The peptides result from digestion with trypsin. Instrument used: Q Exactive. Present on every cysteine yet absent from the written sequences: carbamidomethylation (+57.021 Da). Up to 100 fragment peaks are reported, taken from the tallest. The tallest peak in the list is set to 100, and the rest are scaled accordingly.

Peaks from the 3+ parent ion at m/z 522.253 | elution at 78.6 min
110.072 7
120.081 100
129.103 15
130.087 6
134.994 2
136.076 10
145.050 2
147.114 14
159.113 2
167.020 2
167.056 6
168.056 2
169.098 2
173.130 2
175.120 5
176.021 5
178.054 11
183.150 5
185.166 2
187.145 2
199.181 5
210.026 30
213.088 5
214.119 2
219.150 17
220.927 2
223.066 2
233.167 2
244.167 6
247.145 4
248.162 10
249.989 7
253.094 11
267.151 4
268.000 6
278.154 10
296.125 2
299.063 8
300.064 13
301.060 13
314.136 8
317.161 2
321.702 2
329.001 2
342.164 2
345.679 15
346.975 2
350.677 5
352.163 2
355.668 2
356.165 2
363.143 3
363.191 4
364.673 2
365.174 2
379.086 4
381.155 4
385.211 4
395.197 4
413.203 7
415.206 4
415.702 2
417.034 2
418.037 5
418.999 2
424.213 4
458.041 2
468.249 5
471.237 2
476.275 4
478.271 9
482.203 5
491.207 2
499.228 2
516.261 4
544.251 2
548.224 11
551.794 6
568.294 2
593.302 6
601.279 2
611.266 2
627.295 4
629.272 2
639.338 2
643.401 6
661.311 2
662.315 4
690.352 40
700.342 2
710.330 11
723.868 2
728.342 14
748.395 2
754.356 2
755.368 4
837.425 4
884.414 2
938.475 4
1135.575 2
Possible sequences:
  FVDHQTFPDTVMK - firm
Modified residues: none
Molecular formula: C71H105N17O21S
Calculated monoisotopic mass: 1563.7392 Da
Matched intensity: 52%
Observed mass: 1563.737 Da
Peak identities:
- 110.072: H immonium
- 120.081: F immonium
- 129.103: y1-H2O
- 130.087: y1-NH3
- 147.114: y1
- 213.088: internal PD
- 219.150: a2
- 247.145: b2
- 253.094: internal DH
- 278.154: y2
- 296.125: internal PDT-H2O
- 314.136: internal PDT
- 345.679: y6++
- 352.163: internal VDH
- 355.668: b6-H2O++
- 356.165: b6-NH3++
- 364.673: b6++
- 413.203: internal PDTV
- 471.237: a4
- 478.271: y4
- 482.203: internal DHQT
- 499.228: b4
- 544.251: b9++
- 593.302: y5
- 627.295: b5
- 690.352: y6
- 700.342: y12-H2O++
- 710.330: b6-H2O
- 728.342: b6
- 837.425: y7
- 938.475: y8
Likely interfering peptide: EGGHQGIEDYLDTK/3 at m/z 521.24, with y2 248.162, y3 363.191, b4 381.155, y4 476.275, y5 639.338